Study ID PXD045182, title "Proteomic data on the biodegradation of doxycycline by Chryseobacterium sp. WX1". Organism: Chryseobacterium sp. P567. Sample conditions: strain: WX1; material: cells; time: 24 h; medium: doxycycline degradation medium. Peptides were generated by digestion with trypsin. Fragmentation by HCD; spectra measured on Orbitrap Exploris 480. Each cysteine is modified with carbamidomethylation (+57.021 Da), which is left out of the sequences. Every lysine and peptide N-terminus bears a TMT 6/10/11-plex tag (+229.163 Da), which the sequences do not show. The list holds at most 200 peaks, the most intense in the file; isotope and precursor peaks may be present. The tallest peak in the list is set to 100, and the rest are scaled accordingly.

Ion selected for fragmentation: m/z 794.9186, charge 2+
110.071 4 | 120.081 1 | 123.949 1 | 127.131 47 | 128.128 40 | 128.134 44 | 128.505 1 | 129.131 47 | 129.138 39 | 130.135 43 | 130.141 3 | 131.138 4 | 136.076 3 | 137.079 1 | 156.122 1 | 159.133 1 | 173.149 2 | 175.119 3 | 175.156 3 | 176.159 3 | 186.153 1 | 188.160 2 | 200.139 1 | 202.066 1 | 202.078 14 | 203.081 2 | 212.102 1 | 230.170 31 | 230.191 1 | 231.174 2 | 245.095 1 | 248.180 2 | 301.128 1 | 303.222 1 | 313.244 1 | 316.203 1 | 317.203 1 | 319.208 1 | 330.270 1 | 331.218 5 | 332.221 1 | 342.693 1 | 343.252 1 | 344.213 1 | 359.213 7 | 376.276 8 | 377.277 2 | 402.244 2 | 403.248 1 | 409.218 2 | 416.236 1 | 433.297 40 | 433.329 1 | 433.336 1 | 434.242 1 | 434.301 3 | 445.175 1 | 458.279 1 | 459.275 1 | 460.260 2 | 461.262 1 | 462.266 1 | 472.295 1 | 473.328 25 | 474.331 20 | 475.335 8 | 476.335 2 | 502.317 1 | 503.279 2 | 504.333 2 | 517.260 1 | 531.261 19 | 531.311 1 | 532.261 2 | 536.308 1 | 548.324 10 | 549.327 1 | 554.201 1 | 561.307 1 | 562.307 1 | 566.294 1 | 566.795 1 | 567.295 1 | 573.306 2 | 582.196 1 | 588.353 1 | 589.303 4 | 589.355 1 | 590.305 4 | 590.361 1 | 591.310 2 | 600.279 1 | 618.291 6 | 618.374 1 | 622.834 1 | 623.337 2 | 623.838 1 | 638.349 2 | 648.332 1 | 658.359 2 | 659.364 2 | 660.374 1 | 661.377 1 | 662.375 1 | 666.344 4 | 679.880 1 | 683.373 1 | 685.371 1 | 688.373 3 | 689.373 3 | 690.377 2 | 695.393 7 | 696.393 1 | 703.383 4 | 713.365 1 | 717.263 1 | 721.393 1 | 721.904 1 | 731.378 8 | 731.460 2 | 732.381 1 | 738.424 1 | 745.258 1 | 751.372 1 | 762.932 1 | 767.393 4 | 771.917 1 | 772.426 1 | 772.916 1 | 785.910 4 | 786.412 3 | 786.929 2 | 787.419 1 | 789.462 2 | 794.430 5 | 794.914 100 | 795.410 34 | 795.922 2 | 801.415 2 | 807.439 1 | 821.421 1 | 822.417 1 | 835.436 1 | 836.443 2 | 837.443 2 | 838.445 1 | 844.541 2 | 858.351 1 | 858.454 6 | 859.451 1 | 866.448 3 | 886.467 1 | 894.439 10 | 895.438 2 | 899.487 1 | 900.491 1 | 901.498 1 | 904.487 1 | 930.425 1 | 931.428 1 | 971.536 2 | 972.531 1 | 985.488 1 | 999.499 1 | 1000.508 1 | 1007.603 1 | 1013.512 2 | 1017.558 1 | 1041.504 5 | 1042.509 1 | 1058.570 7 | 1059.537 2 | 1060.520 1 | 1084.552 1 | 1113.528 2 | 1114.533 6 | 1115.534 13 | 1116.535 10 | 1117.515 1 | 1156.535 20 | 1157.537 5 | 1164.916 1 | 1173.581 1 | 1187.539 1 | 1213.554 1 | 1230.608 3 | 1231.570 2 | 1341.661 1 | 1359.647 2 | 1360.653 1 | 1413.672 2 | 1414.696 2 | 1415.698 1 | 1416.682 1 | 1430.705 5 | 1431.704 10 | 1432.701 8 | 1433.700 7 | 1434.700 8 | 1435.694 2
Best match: EGDSLYFN[+0.9840]GK
How sure: 99%
Competing matches: none in contention
Molecular formula: C66[13C]8H111N13[15N]2O23 | Error: +2.5 ppm | Share of listed intensity explained: 67% | Backbone bonds with an ion: 9 of 9 | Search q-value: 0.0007 | Observed mass: 1587.823 Da
What each peak is: {"376.276": "y1", "433.297": "y2", "548.324": "y3", "695.393": "y4", "858.454": "y5", "971.536": "y6", "1058.570": "y7", "1230.608": "y9", "359.213": "b1", "416.236": "b2", "531.261": "b3", "618.291": "b4", "731.378": "b5", "894.439": "b6", "1041.504": "b7", "1156.535": "b8", "1213.554": "b9", "600.279": "b4-H2O", "713.365": "b5-H2O", "331.218": "a1", "703.383": "a5", "866.448": "a6", "1013.512": "a7", "785.910": "p-H2O 2+", "794.914": "p 2+", "120.081": "imm(F)", "136.076": "imm(Y)", "230.170": "tag ion", "127.131": "reporter", "128.128": "reporter", "128.134": "reporter", "129.131": "reporter", "129.138": "reporter", "130.135": "reporter", "130.141": "reporter", "131.138": "reporter", "137.079": "imm(Y) isotope", "231.174": "tag ion isotope", "332.221": "a1 isotope", "377.277": "y1 isotope", "532.261": "b3 isotope", "549.327": "y3 isotope", "696.393": "y4 isotope", "732.381": "b5 isotope", "786.412": "p-H2O 2+ isotope", "795.410": "p 2+ isotope", "859.451": "y5 isotope", "895.438": "b6 isotope", "972.531": "y6 isotope", "1042.509": "b7 isotope", "1157.537": "b8 isotope"}